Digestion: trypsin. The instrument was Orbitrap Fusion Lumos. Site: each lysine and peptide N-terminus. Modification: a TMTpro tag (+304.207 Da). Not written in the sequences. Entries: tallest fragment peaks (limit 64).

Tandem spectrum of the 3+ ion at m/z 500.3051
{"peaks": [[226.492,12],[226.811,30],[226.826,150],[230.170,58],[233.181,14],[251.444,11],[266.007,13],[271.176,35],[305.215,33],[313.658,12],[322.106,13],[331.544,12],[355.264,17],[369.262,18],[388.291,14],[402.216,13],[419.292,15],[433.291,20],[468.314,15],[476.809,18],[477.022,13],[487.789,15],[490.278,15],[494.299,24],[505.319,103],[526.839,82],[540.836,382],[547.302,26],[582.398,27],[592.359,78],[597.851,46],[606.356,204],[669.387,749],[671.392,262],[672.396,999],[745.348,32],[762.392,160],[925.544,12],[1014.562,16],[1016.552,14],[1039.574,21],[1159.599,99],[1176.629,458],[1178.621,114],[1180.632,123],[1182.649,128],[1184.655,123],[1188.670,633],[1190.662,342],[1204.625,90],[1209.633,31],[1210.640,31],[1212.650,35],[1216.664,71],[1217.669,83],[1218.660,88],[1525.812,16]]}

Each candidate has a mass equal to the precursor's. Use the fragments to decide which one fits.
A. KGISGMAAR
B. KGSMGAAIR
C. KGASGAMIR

C, peptide KGASGAMIR.

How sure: very strong
Peak annotations:
y2-17 271.176
whole tag 305.215
b1^2 369.262
y3-17 402.216
b3^2 433.291
b4^2 476.809
y4 490.278
precursor-18^3 494.299
b5^2 505.319
b6^2 540.836
y5 547.302
b7^2 606.356
y8 762.392